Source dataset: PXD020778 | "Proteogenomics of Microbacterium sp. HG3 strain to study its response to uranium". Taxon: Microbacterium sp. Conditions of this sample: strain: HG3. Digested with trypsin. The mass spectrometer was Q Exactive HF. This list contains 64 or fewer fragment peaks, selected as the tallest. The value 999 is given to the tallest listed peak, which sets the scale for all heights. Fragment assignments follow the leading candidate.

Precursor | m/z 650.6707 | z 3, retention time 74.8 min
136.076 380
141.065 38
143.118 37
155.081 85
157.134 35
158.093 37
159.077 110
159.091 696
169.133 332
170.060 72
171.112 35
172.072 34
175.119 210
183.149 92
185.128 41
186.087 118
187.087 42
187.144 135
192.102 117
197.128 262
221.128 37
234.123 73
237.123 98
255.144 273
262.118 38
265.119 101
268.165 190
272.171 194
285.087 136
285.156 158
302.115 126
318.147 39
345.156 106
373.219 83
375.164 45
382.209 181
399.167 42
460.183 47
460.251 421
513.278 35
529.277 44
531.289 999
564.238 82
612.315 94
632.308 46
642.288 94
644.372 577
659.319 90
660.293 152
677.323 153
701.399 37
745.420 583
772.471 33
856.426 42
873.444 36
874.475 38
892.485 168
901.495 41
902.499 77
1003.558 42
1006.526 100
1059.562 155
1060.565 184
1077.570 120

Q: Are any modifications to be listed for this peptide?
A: No, none to report.

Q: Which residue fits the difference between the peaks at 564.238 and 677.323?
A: A difference of 113.085 is observed; it matches leucine or isoleucine (L/I), residue mass 113.084.

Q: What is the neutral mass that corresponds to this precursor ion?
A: 1948.990 Da, which is the difference m/z − 1.00728 multiplied by 3.

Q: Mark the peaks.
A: 531.289 is y5; 745.420 is y7; 644.372 is y6; 460.251 is y4; 136.076 is immonium Y; 169.133 is int(PV-CO); 255.144 is y2-NH3; 197.128 is int(PV); 175.119 is y1; 272.171 is y2; 268.165 is int(GLP); 1060.565 is y10-H2O isotope; 382.209 is int(NGLP); 892.485 is y8; 285.156 is int(NGL); 1059.562 is y10-H2O; 677.323 is b6; 660.293 is b6-NH3; 1077.570 is y10; 186.087 is int(AN); 159.077 is int(AS); 265.119 is b2; 1006.526 is y9; 237.123 is a2; 659.319 is b6-H2O; 373.219 is y3; 564.238 is b5; 234.123 is int(NF-CO); 375.164 is b3-H2O; 529.277 is int(PVANF); 856.426 is b8-NH3; 185.128 is int(IA); 141.065 is int(AS-H2O); 262.118 is int(NF); 874.475 is y8-H2O; 143.118 is int(GL-CO); 158.093 is y1-NH3; 873.444 is b8; 171.112 is int(GL); 513.278 is y5-H2O; 157.134 is int(IA-CO); 172.072 is int(NG)

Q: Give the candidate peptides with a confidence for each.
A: YTQNGLPVANFTIASTPR [fairly confident, 90%]

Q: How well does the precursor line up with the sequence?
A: The deviation from the calculated m/z of 650.6742 is -5.3 ppm.

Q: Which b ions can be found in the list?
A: b2, b5, b6 and b8.

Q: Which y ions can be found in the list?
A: y1, y2, y3, y4, y5, y6, y7, y8, y9 and y10.

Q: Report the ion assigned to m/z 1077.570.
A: At m/z 1077.570 the ion is y10, which denotes the last 10 residues (ANFTIASTPR), charge 1+.